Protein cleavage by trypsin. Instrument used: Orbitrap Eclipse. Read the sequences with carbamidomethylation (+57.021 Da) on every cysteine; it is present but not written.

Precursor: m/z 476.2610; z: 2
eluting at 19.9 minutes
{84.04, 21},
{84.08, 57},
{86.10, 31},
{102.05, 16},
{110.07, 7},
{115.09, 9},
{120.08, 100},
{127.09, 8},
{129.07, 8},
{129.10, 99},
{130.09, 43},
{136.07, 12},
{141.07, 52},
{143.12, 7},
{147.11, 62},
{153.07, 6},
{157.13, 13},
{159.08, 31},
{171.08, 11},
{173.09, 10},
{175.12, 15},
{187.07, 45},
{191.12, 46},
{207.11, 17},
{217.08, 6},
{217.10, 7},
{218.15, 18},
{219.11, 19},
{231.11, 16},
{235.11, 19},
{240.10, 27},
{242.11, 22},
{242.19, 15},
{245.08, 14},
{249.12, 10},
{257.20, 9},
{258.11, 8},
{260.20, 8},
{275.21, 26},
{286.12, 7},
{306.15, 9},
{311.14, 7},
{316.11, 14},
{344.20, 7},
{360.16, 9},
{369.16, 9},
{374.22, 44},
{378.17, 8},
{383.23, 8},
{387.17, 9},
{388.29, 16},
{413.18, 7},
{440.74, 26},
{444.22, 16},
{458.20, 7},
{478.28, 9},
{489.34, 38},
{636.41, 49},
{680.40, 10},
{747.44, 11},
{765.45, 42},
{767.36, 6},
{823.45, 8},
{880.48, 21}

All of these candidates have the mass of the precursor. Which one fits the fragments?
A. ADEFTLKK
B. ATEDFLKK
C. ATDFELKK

Selected: A, ADEFTLKK.

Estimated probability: 99%
Peak assignments: {"Imm-F": 120.08, "y1-H2O": 129.10, "y1": 147.11, "Imm-K-NH3": 84.08, "y5": 636.41, "b2": 187.07, "y6-H2O²⁺": 374.22, "y1-NH3": 130.09, "y6": 765.45, "y4": 489.34, "a2": 159.08, "Imm-L/I": 86.10, "y7²⁺": 440.74, "y2": 275.21, "y7": 880.48, "Imm-E-H2O": 84.04, "y3": 388.29, "Imm-E": 102.05, "FT-H2O internal": 231.11, "LK internal": 242.19, "DE internal": 245.08, "b3": 316.11, "y6-H2O": 747.44, "FT internal": 249.12, "EFT-H2O internal": 360.16, "y2-H2O": 257.20, "y6²⁺": 383.23, "EFT internal": 378.17}